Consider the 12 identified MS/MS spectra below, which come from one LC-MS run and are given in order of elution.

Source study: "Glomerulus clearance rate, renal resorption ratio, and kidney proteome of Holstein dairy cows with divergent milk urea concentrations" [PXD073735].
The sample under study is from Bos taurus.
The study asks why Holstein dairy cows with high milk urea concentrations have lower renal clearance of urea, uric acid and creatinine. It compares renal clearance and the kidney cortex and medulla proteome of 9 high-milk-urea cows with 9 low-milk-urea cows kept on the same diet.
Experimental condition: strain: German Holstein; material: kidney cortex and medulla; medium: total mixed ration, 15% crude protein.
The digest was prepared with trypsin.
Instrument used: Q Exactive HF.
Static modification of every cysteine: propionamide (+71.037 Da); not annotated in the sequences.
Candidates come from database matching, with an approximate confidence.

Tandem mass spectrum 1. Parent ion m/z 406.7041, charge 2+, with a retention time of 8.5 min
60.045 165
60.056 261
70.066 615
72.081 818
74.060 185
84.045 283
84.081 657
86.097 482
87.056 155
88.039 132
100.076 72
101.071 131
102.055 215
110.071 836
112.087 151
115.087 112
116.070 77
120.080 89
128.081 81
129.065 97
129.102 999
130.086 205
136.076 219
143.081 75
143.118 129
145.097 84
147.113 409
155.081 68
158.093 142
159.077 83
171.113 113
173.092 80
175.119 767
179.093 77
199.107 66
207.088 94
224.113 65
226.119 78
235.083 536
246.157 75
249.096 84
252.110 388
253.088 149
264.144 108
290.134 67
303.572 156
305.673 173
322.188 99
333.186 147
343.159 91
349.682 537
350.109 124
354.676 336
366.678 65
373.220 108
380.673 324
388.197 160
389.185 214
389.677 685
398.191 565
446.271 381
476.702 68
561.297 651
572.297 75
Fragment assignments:
y(1): 175.119
y(2): 246.157
y(3): 333.186
y(4): 446.271
y(5): 561.297
y(6)++: 349.682
b(2): 252.110
y(1)-NH3: 158.093
b(2)-NH3: 235.083
b(3)-NH3: 350.109
a(1): 87.056
a(2): 224.113
parent-NH3++: 398.191
S immonium: 60.045
L/I immonium: 86.097
D immonium: 88.039
H immonium: 110.071
R-NH3 immonium: 112.087
First choice: NHDLSAR
Match probability: 99%
Calculated mass: 811.3937 Da
Measured neutral mass: 811.394 Da

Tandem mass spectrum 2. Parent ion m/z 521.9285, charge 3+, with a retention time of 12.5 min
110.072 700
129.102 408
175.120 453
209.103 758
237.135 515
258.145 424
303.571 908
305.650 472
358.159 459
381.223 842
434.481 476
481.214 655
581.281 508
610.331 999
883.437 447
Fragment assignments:
y(3): 381.223
y(6): 610.331
y(8): 883.437
b(2): 209.103
b(5): 481.214
y(1)-H2O: 129.102
H immonium: 110.072
First choice: AHSGQVTCVAASPHK
Match probability: 90%
Calculated mass: 1562.7624 Da
Measured neutral mass: 1562.764 Da

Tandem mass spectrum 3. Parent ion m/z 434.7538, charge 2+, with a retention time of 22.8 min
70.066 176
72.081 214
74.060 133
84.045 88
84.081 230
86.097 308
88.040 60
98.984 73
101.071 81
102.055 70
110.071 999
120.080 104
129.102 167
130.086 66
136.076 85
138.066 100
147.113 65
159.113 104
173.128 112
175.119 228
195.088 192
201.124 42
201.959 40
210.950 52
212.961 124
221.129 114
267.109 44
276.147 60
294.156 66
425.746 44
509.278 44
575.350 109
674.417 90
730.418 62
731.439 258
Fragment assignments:
y(1): 175.119
y(5): 575.350
y(6): 674.417
y(7): 731.439
b(2): 195.088
b(3): 294.156
b(3)-H2O: 276.147
parent-H2O++: 425.746
internal-LS-CO: 173.128
internal-LS: 201.124
V immonium: 72.081
T immonium: 74.060
L/I immonium: 86.097
H immonium: 110.071
First choice: HGVLSTVR
Match probability: 98%
Calculated mass: 867.4926 Da
Measured neutral mass: 867.493 Da

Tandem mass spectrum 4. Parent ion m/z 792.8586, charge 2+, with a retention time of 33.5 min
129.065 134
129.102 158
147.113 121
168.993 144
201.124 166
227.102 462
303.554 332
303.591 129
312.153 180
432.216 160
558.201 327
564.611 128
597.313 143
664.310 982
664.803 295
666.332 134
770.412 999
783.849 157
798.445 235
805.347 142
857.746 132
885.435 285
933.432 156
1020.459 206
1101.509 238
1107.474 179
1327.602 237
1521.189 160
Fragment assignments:
y(4): 432.216
y(8): 770.412
y(9): 885.435
y(11): 1101.509
y(13): 1327.602
y(13)++: 664.310
b(2): 129.065
parent-H2O++: 783.849
internal-EP: 227.102
internal-PESED: 558.201
First choice: GAEPESEDPGALGEAR
Match probability: 90%
Calculated mass: 1583.7063 Da
Measured neutral mass: 1583.703 Da

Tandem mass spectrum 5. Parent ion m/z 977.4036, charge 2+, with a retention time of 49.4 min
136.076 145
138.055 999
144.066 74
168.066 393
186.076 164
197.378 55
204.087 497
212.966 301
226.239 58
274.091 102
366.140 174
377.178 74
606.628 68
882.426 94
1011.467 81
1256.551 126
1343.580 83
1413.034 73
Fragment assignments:
y(3): 377.178
y(8): 882.426
y(9): 1011.467
y(11): 1256.551
y(12): 1343.580
Y immonium: 136.076
First choice: GSYECSCAEGFTSLSDR
Match probability: 90%
Calculated mass: 1952.7880 Da
Measured neutral mass: 1952.793 Da

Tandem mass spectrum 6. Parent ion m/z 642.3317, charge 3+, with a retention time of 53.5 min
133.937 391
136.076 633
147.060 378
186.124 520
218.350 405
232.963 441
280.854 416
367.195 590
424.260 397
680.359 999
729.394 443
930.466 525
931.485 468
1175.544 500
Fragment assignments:
y(3): 367.195
y(6): 680.359
y(8): 930.466
y(10): 1175.544
b(2): 186.124
Y immonium: 136.076
First choice: GKLPGPTVCASYALEYGK
Match probability: 90%
Calculated mass: 1923.9764 Da
Measured neutral mass: 1923.973 Da

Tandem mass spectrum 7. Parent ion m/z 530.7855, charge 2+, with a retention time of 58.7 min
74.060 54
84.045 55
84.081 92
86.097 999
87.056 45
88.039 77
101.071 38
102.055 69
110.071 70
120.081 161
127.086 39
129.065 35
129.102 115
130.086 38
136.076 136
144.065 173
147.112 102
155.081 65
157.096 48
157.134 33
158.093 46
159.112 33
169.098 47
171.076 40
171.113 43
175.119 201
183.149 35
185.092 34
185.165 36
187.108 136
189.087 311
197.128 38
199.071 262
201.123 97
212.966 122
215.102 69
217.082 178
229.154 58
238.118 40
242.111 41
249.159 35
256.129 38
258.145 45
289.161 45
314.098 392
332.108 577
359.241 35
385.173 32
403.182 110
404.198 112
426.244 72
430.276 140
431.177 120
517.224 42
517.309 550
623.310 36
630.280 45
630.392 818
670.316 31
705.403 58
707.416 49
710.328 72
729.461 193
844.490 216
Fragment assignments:
y(1): 175.119
y(3): 359.241
y(4): 430.276
y(5): 517.309
y(6): 630.392
y(7): 729.461
y(8): 844.490
b(2): 217.082
b(3): 332.108
b(4): 431.177
y(1)-NH3: 158.093
b(2)-H2O: 199.071
b(3)-H2O: 314.098
a(1): 88.039
a(2): 189.087
a(4): 403.182
internal-DV-CO: 187.108
internal-LS: 201.123
internal-DV: 215.102
T immonium: 74.060
L/I immonium: 86.097
First choice: DTDVLSAALR
Match probability: 99%
Calculated mass: 1059.5560 Da
Measured neutral mass: 1059.556 Da

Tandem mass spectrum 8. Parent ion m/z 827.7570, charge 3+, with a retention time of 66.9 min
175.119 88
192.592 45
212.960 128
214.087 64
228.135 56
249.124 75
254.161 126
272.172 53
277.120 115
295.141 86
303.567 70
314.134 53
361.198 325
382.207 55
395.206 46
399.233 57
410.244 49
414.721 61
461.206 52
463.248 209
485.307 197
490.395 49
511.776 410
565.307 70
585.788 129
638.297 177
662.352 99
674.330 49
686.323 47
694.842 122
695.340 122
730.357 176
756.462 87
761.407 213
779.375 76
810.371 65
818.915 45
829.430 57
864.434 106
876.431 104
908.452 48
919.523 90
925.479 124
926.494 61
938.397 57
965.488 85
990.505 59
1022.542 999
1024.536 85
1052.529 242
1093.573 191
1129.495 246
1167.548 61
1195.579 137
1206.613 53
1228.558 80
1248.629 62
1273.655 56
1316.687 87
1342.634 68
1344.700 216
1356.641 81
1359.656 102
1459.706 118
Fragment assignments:
y(1): 175.119
y(2): 361.198
y(7)++: 414.721
y(8): 925.479
y(8)++: 463.248
y(9): 1022.542
y(9)++: 511.776
y(10): 1093.573
b(8): 876.431
b(12)++: 638.297
b(13)++: 694.842
b(14): 1459.706
b(14)++: 730.357
y(8)-NH3: 908.452
b(13)-NH3++: 686.323
internal-PR: 254.161
b(13)++ M+1: 695.340
First choice: DPRPPNQAPGCALAPPPALADWR
Match probability: 90%
Calculated mass: 2480.2383 Da
Measured neutral mass: 2480.249 Da

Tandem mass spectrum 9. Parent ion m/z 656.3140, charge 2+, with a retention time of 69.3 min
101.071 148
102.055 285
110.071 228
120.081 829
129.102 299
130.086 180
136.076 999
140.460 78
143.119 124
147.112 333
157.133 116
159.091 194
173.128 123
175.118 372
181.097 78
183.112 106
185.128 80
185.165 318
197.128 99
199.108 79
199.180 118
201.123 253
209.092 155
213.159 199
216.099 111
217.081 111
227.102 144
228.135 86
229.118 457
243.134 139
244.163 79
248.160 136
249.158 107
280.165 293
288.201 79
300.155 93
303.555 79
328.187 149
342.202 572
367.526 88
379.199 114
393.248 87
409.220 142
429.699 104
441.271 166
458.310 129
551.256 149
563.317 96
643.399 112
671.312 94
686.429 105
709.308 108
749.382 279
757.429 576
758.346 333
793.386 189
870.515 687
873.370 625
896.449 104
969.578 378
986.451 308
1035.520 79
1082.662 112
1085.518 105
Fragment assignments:
y(1): 175.118
y(3): 409.220
y(5): 671.312
y(6): 758.346
y(7): 873.370
y(8): 986.451
y(9): 1085.518
b(2): 227.102
b(2)-H2O: 209.092
a(1): 102.055
a(2): 199.108
internal-VLD: 328.187
F immonium: 120.081
First choice: EPVLDSFDFSR
Match probability: 99%
Calculated mass: 1310.6143 Da
Measured neutral mass: 1310.613 Da
Probably mixed in: IDIVINNAGILR/2 at m/z 655.89, with b(2) 229.118, y(2) 288.201, b(3) 342.202, b(4) 441.271, y(4) 458.310, y(7) 757.429, y(8) 870.515, y(9) 969.578, y(10) 1082.662

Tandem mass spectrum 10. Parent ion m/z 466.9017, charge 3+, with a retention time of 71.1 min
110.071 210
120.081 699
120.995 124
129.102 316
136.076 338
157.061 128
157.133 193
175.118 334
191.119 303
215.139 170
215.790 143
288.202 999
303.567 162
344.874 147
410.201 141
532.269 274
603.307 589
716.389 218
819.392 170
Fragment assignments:
y(1): 175.118
y(2): 288.202
y(4): 532.269
y(5): 603.307
y(6): 716.389
a(2): 191.119
F immonium: 120.081
Y immonium: 136.076
First choice: AFYSDVLAEDLR
Match probability: 90%
Calculated mass: 1397.6827 Da
Measured neutral mass: 1397.683 Da

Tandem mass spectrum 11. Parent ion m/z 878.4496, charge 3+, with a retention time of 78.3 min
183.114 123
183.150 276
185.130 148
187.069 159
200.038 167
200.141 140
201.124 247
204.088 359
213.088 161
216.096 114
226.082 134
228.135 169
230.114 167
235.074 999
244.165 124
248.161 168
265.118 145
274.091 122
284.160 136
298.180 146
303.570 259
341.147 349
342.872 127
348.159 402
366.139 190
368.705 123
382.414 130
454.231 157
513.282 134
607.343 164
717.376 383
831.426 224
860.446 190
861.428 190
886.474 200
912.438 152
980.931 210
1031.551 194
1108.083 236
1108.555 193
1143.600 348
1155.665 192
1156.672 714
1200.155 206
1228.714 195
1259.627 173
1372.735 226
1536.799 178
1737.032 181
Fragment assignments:
y(2): 248.161
y(7): 717.376
y(8): 831.426
y(10): 1031.551
y(12): 1259.627
y(13): 1372.735
y(16)++: 886.474
y(21)++: 1108.083
y(22)++: 1143.600
y(23)++: 1200.155
b(2): 235.074
b(3): 348.159
b(3)-CH4SO: 284.160
internal-ASA: 230.114
internal-VHYL: 513.282
First choice: SM[Oxidation]IASAAITVHYLDLSLNPSGEVTK
Match probability: 90%
Calculated mass: 2632.3418 Da
Measured neutral mass: 2632.327 Da

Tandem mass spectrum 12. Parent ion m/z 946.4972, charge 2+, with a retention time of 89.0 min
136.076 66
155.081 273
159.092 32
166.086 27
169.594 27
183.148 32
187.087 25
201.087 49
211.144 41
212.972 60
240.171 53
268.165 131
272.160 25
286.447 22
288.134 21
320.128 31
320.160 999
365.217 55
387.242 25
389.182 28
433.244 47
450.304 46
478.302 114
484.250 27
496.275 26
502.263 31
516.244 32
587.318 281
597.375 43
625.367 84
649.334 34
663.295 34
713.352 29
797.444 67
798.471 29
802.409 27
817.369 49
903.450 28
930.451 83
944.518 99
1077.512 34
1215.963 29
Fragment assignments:
y(1): 166.086
y(3): 320.160
y(4): 433.244
y(6): 587.318
y(8): 797.444
y(9): 944.518
b(2): 201.087
b(6): 663.295
b(8)-H2O: 817.369
b(9)-H2O: 930.451
b(10)-H2O: 1077.512
a(3): 272.160
internal-PG: 155.081
internal-PL-CO: 183.148
internal-PL: 211.144
internal-LPG: 268.165
internal-PLPG: 365.217
internal-PLPGL: 478.302
First choice: AEVESFATLFPLPGLPGF
Match probability: 90%
Calculated mass: 1890.9768 Da
Measured neutral mass: 1890.980 Da